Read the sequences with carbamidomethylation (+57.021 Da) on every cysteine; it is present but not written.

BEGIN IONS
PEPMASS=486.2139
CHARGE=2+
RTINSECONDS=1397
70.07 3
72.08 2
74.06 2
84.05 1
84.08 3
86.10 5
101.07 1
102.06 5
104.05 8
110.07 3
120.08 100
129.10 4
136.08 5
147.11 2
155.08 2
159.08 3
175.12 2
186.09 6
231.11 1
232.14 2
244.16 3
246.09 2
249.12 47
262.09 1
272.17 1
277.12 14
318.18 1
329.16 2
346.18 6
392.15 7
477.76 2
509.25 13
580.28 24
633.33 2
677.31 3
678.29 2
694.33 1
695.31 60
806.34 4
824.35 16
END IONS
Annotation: 232.14 y2+ +RG, 346.18 y3+ +N, 509.25 y4+ +Y, 580.28 y5+ +A, 695.31 y6+ +D, 824.35 y7+ +E, 277.12 b2+ +FE, 392.15 b3+ +D, 329.16 y3-NH3+, 677.31 y6-H2O+, 678.29 y6-NH3+, 806.34 y7-H2O+, 249.12 a2+, 84.05 E-H2O immonium, 102.06 E immonium, 120.08 F immonium, 136.08 Y immonium
Peptide: FEDAYNRG [99%]
Chemical formula: C42H58N12O15 | Error: -1.2 ppm | Intensity explained: 84% | Bond coverage: 6 of 7 | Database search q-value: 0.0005 | Stretches of unproven order: R7-G8

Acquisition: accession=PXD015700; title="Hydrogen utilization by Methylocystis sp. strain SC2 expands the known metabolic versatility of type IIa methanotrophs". Sample from Methylocystis hydrogenophila. The study tests whether the type IIa methanotroph Methylocystis sp. strain SC2 can use hydrogen together with methane to raise biomass and protein yield. Cultures were grown at different CH4/O2 ratios with or without added H2, and their proteomes were compared by label-free proteomics. The sample: strain: SC2; material: cells. For digestion, trypsin was used. Mass spectrometer: Q Exactive.